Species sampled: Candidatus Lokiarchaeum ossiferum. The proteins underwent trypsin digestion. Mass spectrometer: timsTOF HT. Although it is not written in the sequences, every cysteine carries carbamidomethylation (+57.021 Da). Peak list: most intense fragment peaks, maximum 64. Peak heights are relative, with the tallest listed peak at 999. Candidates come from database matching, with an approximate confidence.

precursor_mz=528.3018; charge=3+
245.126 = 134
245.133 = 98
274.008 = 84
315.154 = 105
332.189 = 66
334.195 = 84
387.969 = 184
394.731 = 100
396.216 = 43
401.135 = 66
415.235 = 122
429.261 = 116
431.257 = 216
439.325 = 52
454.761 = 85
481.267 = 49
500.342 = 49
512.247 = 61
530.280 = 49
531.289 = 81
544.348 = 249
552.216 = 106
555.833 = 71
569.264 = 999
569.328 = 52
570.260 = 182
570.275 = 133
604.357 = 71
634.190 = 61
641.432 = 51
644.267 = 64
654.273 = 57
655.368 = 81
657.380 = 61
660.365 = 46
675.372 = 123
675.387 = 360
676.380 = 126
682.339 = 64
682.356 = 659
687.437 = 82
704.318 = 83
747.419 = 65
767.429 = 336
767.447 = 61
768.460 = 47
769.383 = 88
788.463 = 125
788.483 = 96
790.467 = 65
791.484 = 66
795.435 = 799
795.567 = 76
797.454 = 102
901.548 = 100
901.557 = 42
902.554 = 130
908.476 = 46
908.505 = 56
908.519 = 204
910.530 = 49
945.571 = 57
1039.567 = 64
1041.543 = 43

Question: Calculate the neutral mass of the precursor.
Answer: 1581.884 Da, i.e. (m/z − 1.00728) × 3.

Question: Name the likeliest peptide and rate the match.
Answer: RAEPDILLMLVANK
Certainty: 0.99

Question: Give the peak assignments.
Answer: int(LM) 245.13 | y3 332.19 | y7^2+ 394.73 | int(MLVA) 415.24 | y4 431.26 | b8^2+ 454.76 | y5 544.35 | b5 569.26 | y6 675.39 | b6 682.36 | y7 788.46 | b7 795.44 | y8 901.56 | b8 908.52 | b9 1039.57

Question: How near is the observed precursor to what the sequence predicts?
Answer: By calculation the m/z is 528.3044, which means an error of -4.8 ppm.

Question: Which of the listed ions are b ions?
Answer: b5, b6, b7, b8 and b9.

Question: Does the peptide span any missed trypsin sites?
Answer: 1 missed, following R1.